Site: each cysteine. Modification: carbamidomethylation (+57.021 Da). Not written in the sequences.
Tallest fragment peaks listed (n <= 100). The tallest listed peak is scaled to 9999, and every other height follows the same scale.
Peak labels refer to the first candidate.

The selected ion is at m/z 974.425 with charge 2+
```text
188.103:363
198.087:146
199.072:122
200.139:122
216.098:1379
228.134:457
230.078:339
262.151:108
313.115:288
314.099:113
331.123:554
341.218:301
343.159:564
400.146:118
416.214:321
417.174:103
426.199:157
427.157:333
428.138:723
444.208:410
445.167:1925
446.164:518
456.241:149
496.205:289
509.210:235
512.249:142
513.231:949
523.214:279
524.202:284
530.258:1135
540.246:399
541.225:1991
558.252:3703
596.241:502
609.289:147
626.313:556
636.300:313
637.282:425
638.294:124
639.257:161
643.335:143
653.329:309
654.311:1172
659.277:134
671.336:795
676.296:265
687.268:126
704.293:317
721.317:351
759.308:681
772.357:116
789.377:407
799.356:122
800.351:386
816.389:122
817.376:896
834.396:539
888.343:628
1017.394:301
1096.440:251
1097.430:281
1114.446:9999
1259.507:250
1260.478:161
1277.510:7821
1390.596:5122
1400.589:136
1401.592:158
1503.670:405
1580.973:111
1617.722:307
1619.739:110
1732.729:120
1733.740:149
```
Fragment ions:
262.151,y2
509.210,y4
596.241,y5
759.308,y6
888.343,y7
1017.394,y8
1114.446,y9
1277.510,y10
639.257,y10 2+
1390.596,y11
1503.670,y12
1617.722,y13
1732.729,y14
216.098,b2
331.123,b3
445.167,b4
558.252,b5
671.336,b6
834.396,b7
1096.440,y9-H2O
1097.430,y9-NH3
1259.507,y10-H2O
1260.478,y10-NH3
800.351,y13-H2O 2+
198.087,b2-H2O
199.072,b2-NH3
313.115,b3-H2O
314.099,b3-NH3
427.157,b4-H2O
428.138,b4-NH3
540.246,b5-H2O
541.225,b5-NH3
653.329,b6-H2O
654.311,b6-NH3
816.389,b7-H2O
817.376,b7-NH3
188.103,a2
417.174,a4
530.258,a5
200.139,int NI-CO
228.134,int NI
230.078,int DN
341.218,int NII
343.159,int DNI
444.208,int TDNI
456.241,int DNII
1733.740,y14 isotope
ID: NTDNIIYPEEYSSCSR (0.99)
Elemental formula: C81H122N22O32S | Monoisotopic mass: 1946.8316 Da | Bond coverage: 12 of 15 | Source protein: Multimerin-1 (MMRN1, Q13201) | Position in protein: 1032-1047 | Species: Homo sapiens

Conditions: Organism(s): Homo sapiens. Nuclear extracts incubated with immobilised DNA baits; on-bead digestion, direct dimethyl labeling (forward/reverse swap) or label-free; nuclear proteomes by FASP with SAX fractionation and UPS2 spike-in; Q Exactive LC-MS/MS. Experimental condition: material: peripheral blood mononuclear cell nuclear extract; treatment: none (nuclear proteome); extract: nuclear extract, FASP digest; method: label-free, SAX fractionation; fraction: SAX pH 4. Protease for the digest: trypsin. The data were collected using HCD fragmentation.